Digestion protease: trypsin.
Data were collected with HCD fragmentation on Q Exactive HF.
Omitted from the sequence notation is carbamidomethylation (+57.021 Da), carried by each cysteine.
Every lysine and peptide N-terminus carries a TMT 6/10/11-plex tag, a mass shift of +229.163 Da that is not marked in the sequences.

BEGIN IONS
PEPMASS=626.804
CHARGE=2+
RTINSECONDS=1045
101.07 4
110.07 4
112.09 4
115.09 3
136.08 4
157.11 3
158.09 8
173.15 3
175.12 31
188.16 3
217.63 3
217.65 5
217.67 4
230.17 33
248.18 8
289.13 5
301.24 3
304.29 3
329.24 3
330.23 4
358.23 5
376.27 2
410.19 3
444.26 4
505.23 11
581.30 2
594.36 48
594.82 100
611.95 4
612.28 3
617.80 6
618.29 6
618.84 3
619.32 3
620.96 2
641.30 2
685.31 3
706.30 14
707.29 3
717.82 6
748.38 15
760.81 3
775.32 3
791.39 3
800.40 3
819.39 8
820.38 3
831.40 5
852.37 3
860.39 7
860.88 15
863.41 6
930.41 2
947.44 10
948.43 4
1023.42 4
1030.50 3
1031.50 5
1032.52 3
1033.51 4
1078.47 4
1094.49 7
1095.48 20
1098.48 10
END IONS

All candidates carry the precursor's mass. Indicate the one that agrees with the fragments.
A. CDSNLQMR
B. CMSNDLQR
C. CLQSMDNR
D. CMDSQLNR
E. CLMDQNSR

A.

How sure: near certain, 99%
Peak annotations:
immonium Q	101.07
immonium R-NH3	112.09
y(1)-H2O	157.11
y(1)-NH3	158.09
y(1)	175.12
cleaved tag	230.17
y(2)-NH3	289.13
b(2)	505.23
p-H2O(2+)	617.80
p-NH3(2+)	618.29
b(4)	706.30
y(6)	748.38
b(5)	819.39
y(7)	863.41
b(6)-NH3	930.41
b(6)	947.44
b(7)	1078.47